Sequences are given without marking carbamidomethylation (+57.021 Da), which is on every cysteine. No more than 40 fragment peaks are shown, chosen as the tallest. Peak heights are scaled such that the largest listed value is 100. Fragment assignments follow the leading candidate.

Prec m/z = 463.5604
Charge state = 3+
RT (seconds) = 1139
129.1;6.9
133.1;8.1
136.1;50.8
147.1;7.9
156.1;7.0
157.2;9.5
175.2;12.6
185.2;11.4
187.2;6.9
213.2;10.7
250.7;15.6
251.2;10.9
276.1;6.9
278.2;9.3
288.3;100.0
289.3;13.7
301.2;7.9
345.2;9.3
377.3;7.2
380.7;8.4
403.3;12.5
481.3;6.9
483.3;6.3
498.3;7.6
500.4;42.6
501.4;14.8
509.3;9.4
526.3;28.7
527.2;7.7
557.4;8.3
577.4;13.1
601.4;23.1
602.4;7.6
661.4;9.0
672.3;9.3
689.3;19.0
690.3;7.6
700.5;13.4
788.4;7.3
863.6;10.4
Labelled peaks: y2 at 288.3; imm Y at 136.1; y4 at 500.4; b4 at 526.3; y5 at 601.4; b5 at 689.3; y4^2+ at 250.7; y4 isotope at 501.4; y6 at 700.5; y1 at 175.2; y3 at 403.3; y7 at 863.6; y1-18 at 157.2; b5^2+ at 345.2; y9^2+ at 557.4; a1 at 133.1; y5^2+ at 301.2; b4 isotope at 527.2; b5 isotope at 690.3; y5 isotope at 602.4; a4 at 498.3; b6 at 788.4; b2 at 276.1; y4-17 at 483.3
Plausible peptides:
1. CDIHYVTPDLR: high
Elemental formula: C60H93N17O19S
Calculated monoisotopic mass: 1387.6554 Da
Precursor mass error: +2.8 ppm
Cleavages seen: 8 of 10
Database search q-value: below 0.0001
From protein: Radical SAM domain protein (Nmar_0115, A9A154)
Position in protein: 477-487
Taxon: Nitrosopumilus maritimus
Residues the ladder does not order: C1-D2, I3-H4

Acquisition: Sampled organism(s): Nitrosopumilus maritimus SCM1. Sample details: strain: SCM1; material: whole cells; medium: trace metal clean medium with 1 mM ammonia. Cleaved with trypsin. Instrument used: Orbitrap Fusion. Fragment m/z values are accurate only to about 0.5.